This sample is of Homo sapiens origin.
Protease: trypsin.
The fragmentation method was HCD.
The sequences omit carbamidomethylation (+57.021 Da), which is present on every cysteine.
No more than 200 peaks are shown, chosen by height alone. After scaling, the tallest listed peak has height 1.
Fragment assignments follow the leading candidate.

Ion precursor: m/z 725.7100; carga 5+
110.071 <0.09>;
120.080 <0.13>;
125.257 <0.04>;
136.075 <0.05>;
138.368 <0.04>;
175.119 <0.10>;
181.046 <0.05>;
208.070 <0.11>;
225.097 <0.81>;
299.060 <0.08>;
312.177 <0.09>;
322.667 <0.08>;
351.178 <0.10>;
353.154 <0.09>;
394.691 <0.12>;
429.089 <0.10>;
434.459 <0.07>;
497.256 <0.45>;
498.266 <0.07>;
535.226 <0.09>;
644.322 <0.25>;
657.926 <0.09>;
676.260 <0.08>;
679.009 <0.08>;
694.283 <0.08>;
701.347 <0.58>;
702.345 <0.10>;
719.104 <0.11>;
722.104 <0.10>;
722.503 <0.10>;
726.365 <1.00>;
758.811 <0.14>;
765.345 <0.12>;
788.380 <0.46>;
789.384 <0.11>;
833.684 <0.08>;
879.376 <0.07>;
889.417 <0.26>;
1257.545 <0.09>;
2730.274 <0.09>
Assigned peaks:
- imm(H), 110.071
- imm(F), 120.080
- imm(Y), 136.075
- y1, 175.119
- b2, 225.097
- y2, 312.177
- y5++, 322.667
- y6++, 351.178
- b3, 353.154
- y7++, 394.691
- y4, 497.256
- b10++, 535.226
- y5, 644.322
- b14++, 694.283
- y6, 701.347
- y6 isotope, 702.345
- prec-NH3^5, 722.104
- y15++, 765.345
- y7, 788.380
- y7 isotope, 789.384
- y8, 889.417
What it could be:
  SHQSSYGQHGSGSSQSSGYGQHGSSSGQTSGFGQHR selected as M+1, probability 0.85
Explained intensity: 63%; Bond coverage: 12 of 35; Source protein: Filaggrin-2 (FLG2, Q5D862); Protein positions: 840-875; Measured neutral mass: 3623.514 Da (M+1 peak); Residues the ladder does not order: S1-H2, S4-G10, S11-S14, Q15-Q21, H22-Q28, G33-Q34